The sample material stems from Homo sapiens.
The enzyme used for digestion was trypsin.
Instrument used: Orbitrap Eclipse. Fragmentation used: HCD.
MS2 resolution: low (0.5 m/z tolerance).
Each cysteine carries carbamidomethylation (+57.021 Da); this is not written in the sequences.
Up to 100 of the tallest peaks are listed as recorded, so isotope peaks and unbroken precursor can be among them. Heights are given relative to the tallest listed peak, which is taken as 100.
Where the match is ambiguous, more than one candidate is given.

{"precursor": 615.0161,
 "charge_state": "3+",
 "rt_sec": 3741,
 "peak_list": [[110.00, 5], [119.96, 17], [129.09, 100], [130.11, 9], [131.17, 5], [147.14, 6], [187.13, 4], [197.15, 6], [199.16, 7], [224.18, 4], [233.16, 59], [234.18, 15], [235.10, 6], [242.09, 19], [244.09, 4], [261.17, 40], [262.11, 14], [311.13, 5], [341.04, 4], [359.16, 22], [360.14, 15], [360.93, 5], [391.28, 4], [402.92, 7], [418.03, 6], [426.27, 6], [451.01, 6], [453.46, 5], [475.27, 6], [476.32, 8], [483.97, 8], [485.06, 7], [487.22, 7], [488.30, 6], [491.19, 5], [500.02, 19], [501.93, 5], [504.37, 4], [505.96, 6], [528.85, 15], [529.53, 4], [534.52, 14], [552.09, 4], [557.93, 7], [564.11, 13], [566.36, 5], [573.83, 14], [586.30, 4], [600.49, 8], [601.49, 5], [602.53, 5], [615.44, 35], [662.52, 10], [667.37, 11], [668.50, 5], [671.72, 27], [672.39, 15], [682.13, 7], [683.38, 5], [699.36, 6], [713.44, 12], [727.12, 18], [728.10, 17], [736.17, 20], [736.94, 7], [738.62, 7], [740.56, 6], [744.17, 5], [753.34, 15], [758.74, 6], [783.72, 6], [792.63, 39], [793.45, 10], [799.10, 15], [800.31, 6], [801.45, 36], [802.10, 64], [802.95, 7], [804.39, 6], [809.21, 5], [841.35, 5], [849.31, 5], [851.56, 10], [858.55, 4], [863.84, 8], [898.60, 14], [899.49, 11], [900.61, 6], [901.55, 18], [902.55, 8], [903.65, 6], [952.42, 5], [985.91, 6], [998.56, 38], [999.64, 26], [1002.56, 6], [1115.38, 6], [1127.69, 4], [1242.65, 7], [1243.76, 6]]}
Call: KIPYVDTQGQLIKPDK (99%)
Intensity explained: 30% | Backbone bonds with an ion: 12 of 15 | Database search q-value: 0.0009 | Protein match: UDP-N-acetylhexosamine pyrophosphorylase (UAP1, Q16222) | Measured neutral mass: 1842.026 Da
Annotated peaks: y1-H2O 129.09, y1 147.14, b2-H2O 224.18, b2 242.09, a3 311.13, y3 359.16, y4 487.22, y10++ 564.11, y5 600.49, y12-H2O++ 662.52, y12++ 671.72, b6-NH3 699.36, y6 713.44, y13++ 753.34, y14-H2O++ 792.63, y14++ 801.45, y7 841.35, y8 898.60, b9 1002.56, y10 1127.69, y11 1242.65